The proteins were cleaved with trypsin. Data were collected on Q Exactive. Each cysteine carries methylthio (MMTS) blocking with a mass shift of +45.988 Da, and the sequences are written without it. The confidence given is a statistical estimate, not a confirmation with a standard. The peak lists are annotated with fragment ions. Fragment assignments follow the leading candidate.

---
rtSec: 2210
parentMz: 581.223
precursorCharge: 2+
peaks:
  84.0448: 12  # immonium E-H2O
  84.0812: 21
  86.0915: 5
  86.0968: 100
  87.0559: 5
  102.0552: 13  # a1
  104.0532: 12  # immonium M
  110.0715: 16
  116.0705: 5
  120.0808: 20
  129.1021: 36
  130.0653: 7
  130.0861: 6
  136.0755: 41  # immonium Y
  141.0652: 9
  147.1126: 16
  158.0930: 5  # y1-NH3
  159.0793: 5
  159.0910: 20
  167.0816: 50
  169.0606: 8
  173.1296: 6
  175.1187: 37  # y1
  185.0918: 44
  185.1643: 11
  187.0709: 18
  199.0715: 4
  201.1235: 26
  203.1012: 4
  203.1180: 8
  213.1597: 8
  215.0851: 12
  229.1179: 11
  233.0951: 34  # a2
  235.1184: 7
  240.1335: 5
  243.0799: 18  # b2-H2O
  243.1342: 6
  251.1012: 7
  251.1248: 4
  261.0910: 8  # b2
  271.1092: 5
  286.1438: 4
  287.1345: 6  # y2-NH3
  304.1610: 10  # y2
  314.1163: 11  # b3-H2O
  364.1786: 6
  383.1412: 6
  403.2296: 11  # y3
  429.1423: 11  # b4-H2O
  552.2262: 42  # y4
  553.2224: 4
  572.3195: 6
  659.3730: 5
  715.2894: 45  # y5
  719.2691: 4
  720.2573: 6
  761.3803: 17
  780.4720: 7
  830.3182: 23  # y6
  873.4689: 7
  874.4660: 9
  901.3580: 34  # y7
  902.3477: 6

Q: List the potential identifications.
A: EMADYCVER
Confidence in the match: secure, 99%

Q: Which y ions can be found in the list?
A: y1, y2, y3, y4, y5, y6 and y7.

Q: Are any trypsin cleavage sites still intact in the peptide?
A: No missed sites.

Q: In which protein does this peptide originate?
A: Spectrin alpha chain (LOC103516242, A0A1S3DD98), residues 2377 to 2385 (shared; other genes: 3).